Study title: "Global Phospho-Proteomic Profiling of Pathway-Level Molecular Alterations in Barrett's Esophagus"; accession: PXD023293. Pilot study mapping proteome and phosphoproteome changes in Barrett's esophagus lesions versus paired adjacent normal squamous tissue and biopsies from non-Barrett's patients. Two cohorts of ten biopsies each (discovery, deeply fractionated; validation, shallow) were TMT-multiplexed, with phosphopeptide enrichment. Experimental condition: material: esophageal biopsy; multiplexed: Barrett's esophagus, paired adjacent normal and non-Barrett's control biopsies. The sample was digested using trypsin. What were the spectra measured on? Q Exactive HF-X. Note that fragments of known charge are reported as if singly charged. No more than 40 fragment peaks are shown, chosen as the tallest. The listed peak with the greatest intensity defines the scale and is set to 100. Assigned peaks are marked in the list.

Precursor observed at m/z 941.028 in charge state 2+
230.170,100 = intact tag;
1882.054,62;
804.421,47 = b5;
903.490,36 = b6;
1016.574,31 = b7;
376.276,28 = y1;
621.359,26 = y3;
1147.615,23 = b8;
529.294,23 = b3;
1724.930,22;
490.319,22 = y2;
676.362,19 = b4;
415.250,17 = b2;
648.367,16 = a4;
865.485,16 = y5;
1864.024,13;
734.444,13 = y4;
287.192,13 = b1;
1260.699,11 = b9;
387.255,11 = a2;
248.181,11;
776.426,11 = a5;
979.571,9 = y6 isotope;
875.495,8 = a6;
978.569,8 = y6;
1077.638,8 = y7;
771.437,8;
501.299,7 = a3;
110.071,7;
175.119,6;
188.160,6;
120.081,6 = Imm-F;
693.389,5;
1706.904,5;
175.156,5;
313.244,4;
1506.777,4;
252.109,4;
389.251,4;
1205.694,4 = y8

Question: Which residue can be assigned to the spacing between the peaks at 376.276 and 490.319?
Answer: Observed 114.043, residue mass 114.043, matched to asparagine (N).

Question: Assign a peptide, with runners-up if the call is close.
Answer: [+229.1629]-GQNFQVLMIMNK[+229.1629] (99%)